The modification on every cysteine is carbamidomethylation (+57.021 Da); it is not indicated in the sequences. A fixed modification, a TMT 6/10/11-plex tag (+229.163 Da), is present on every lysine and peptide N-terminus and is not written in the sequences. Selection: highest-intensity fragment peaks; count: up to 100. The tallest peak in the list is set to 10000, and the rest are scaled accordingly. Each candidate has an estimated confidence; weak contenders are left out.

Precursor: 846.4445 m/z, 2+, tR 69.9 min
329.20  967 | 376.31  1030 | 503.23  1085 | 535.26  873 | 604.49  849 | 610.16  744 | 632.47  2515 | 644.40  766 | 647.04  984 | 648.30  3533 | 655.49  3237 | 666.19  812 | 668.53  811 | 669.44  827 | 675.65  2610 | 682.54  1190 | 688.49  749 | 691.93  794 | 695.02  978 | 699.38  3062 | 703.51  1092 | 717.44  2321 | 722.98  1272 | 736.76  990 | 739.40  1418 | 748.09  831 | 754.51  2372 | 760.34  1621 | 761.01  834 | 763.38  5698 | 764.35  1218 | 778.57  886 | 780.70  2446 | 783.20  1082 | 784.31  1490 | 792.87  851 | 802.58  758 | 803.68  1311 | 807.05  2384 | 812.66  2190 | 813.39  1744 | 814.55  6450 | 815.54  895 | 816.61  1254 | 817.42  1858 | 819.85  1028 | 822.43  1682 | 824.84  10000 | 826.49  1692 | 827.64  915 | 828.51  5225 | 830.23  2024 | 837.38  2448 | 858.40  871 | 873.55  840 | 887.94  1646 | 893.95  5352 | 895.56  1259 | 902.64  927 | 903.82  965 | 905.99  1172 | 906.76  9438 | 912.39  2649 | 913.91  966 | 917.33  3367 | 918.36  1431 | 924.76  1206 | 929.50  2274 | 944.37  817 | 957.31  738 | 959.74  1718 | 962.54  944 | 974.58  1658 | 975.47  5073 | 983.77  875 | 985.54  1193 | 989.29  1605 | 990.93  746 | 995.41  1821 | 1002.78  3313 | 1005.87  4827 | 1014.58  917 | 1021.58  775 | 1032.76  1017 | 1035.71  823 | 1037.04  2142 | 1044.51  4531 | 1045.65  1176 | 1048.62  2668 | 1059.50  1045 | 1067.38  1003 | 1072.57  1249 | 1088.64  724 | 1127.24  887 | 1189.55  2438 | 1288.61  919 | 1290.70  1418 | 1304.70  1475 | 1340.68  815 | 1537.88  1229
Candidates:
  TATTLPDDMITQR (confidence 0.99)
Theoretical neutral mass: 1690.8763 Da; Matched intensity: 25%; Bonds covered: 8 of 12; Protein: DnaJ homolog subfamily C member 1 (DNAJC1, Q96KC8); Location: 402-414
Assigned peaks:
* 648.30 = y(5)
* 763.38 = y(6)
* 975.47 = y(8)
* 1088.64 = y(9)
* 1189.55 = y(10)
* 1290.70 = y(11)
* 503.23 = b(3)
* 604.49 = b(4)
* 717.44 = b(5)
* 814.55 = b(6)
* 929.50 = b(7)
* 1044.51 = b(8)
* 1288.61 = b(10)
* 957.31 = y(8)-H2O
* 699.38 = b(5)-H2O
* 837.38 = precursor-H2O++
* 764.35 = y(6) 13C
* 815.54 = b(6) 13C
* 1045.65 = b(8) 13C

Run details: Source species: Homo sapiens. Experimental condition: fraction: 17. Digestion protease: trypsin. Instrument: Orbitrap Fusion Lumos (fragmentation by CID). MS2 resolution: low (0.5 m/z tolerance).